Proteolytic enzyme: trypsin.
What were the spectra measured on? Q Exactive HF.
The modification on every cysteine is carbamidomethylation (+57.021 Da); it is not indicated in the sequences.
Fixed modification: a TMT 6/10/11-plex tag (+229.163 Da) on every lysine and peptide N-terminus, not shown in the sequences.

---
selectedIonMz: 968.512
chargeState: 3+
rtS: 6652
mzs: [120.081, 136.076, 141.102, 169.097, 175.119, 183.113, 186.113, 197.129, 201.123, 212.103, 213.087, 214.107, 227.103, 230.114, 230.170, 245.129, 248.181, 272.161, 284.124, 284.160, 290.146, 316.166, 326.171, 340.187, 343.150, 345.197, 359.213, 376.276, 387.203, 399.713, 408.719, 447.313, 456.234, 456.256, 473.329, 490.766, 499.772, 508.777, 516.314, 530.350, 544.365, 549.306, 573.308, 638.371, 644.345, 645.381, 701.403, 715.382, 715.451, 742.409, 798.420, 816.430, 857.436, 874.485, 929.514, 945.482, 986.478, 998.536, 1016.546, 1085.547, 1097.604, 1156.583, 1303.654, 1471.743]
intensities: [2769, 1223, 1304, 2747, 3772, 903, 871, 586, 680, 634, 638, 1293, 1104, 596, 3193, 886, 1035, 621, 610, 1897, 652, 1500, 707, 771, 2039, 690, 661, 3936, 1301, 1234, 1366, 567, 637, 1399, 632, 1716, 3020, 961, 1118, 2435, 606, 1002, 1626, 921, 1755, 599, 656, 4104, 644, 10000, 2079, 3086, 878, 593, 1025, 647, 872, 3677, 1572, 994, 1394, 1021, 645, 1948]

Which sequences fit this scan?
1. EVDAATLSVIGFPAFAVEDPELIDR [0.99]

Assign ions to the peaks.
742.409 [y6] | 715.382 [b5] | 175.119 [y1] | 998.536 [b8-H2O] | 230.170 [whole tag] | 816.430 [b6] | 120.081 [F immonium] | 169.097 [internal-PA] | 798.420 [b6-H2O] | 1471.743 [y13] | 644.345 [b4] | 573.308 [b3] | 1016.546 [b8] | 316.166 [internal-FPA] | 1097.604 [b9-H2O] | 141.102 [internal-PA-CO] | 387.203 [internal-PAFA] | 516.314 [y4] | 227.103 [internal-PE] | 929.514 [b7] | 1156.583 [y10] | 1085.547 [y9] | 183.113 [internal-LS-H2O] | 245.129 [internal-FP] | 857.436 [y7] | 986.478 [y8] | 340.187 [internal-PEL] | 201.123 [internal-LS] | 359.213 [b1] | 290.146 [y2] | 1303.654 [y11] | 213.087 [internal-DP]

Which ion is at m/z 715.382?
m/z 715.382 represents b5, namely the first 5 residues (EVDAA), charge 1+.

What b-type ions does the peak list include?
b1, b3, b4, b5, b6, b7 and b8.